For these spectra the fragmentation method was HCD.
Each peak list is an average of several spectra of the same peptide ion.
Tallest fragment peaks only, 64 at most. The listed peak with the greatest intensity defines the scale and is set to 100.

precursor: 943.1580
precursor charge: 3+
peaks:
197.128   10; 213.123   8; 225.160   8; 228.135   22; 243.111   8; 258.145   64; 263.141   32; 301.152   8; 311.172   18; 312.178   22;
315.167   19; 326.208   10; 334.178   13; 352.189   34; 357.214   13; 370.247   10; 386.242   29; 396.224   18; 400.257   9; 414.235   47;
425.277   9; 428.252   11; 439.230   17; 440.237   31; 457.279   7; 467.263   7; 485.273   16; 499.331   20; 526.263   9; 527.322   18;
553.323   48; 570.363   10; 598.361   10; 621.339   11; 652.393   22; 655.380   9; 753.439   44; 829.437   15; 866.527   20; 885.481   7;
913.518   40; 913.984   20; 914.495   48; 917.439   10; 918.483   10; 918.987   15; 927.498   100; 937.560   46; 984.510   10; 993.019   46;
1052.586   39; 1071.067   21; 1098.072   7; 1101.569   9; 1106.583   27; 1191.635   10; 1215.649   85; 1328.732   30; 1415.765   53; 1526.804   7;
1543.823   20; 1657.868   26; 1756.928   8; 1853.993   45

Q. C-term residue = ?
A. Arginine, written R.

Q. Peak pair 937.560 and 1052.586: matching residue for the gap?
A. Here the gap is 115.026, a match for aspartate (D) with its residue mass of 115.027.

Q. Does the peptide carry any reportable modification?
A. Yes. To be listed: carbamidomethylation on C1 and oxidation on M10.

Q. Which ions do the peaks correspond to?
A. 312.178 [y(2) +HR], 440.237 [y(3) +Q], 553.323 [y(4) +L], 652.393 [y(5) +V], 753.439 [y(6) +T], 866.527 [y(7) +L], 937.560 [y(8) +A], 1052.586 [y(9) +D], 1215.649 [y(10) +Y], 1328.732 [y(11) +I], 1415.765 [y(12) +S], 1543.823 [y(13) +Q], 1657.868 [y(14) +N], 829.437 [y(14)²⁺], 1756.928 [y(15) +V], 1853.993 [y(16) +P], 927.498 [y(16)²⁺], 1526.804 [y(13)-NH3], 918.987 [y(16)-NH3²⁺], 197.128 [int. PV], 228.135 [int. AGV], 243.111 [int. NQ], 311.172 [int. PVN], 439.230 [int. PVNQ], 526.263 [int. PVNQS]

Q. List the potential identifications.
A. {"C[Carbamidomethyl]GIVGIAGVM[Oxidation]PVNQSIYDALTVLQHR": 0.99}

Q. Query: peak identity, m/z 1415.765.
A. Identity of m/z 1415.765: y(12) - the last 12 residues (SIYDALTVLQHR), charge 1+.

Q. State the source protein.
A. Amidophosphoribosyltransferase (purF, P0AG16), residues 2 to 27.

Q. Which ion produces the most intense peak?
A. What appears at m/z 927.498 is y(16)²⁺, namely the last 16 residues (PVNQSIYDALTVLQHR), charge 2+.

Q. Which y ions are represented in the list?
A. y2, y3, y4, y5, y6, y7, y8, y9, y10, y11, y12, y13, y14, y15 and y16.